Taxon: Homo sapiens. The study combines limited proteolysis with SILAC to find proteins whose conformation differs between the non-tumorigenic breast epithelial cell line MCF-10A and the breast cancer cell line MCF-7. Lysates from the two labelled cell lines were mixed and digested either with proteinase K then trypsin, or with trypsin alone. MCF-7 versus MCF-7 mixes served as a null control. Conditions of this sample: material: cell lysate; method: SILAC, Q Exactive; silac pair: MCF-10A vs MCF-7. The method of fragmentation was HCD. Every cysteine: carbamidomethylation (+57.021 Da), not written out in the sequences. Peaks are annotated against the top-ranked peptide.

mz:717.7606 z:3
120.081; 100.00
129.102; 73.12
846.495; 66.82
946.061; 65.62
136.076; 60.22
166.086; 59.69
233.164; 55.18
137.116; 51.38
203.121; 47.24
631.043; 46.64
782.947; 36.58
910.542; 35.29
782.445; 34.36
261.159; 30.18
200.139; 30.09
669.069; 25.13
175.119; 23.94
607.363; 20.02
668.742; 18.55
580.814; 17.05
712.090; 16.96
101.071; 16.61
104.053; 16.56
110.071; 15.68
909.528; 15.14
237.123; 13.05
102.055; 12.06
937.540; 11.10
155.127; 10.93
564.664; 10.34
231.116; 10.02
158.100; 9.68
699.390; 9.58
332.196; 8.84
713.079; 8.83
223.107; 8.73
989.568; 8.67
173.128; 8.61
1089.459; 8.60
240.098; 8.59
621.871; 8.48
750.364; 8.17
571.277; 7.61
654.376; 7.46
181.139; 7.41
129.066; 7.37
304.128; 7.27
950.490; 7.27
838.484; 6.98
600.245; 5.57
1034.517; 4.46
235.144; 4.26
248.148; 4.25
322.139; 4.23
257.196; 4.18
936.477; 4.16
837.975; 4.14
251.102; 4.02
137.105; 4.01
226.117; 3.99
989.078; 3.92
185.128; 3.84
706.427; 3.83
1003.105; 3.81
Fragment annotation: F immonium at 120.081, y13++ at 846.495, y15++ at 946.061, a2 at 233.164, y15+++ at 631.043, y12++ iso1 at 782.947, y14++ at 910.542, y12++ at 782.445, b2 at 261.159, y1 at 175.119, y14+++ at 607.363, precursor-NH3+++ at 712.090, Q immonium at 101.071, y7 at 909.528, y15-NH3++ at 937.540, y5 at 699.390, b3 at 332.196, b10++ at 621.871, y10++ at 654.376, y13-NH3++ iso1 at 838.484, y13-NH3++ at 837.975, b16++ at 989.078
ID: FLAKKQKQNRPIPQWIR (prob. 0.99)
Precursor mass error: +0.5 ppm
Matched intensity: 50%
Observed mass: 2150.260 Da
Order not shown by the fragments: F1-L2, Q6-K7, Q8-R10, P11-I12, P13-I16